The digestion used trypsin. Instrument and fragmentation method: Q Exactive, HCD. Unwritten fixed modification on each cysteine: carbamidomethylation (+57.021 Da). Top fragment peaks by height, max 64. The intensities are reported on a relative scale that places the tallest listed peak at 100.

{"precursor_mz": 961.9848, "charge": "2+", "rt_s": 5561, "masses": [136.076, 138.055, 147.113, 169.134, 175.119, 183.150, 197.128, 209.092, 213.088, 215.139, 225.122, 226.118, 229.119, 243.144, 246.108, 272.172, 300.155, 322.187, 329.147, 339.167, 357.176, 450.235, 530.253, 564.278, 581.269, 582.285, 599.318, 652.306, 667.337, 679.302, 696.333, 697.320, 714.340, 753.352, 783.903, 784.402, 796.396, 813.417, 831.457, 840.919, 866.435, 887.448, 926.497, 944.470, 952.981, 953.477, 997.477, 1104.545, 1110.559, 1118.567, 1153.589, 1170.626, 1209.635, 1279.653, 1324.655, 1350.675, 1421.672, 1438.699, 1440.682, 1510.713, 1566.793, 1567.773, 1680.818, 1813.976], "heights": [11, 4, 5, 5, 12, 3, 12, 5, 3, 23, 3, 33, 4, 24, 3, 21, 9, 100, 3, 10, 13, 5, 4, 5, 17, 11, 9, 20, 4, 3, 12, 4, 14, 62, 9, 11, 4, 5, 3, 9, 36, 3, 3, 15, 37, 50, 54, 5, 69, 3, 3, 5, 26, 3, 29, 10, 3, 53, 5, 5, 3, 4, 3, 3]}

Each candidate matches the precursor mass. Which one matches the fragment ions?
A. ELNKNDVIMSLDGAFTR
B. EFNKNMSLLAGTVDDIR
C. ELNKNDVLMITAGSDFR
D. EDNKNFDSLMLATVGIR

Candidate C, ELNKNDVLMITAGSDFR. b and y ions matched in the spectrum: 16 for A, 1 for B, 21 for C and 1 for D.

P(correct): 0.99
Fragment annotation:
175.119	y1
215.139	a2
225.122	b2-18
243.144	int. NK
322.187	y2
329.147	int. NDV
339.167	b3-18
357.176	b3
581.269	y5
582.285	b5-17
599.318	b5
652.306	y6
696.333	b6-18
697.320	b6-17
714.340	b6
753.352	y7
783.903	y14^2
784.402	y14^2 M+1
813.417	b7
840.919	y15^2
866.435	y8
926.497	b8
952.981	precursor-18^2
953.477	precursor-17^2
997.477	y9
1110.559	y10
1153.589	b10-17
1170.626	b10
1209.635	y11
1324.655	y12
1421.672	y13-17
1438.699	y13
1566.793	y14
1680.818	y15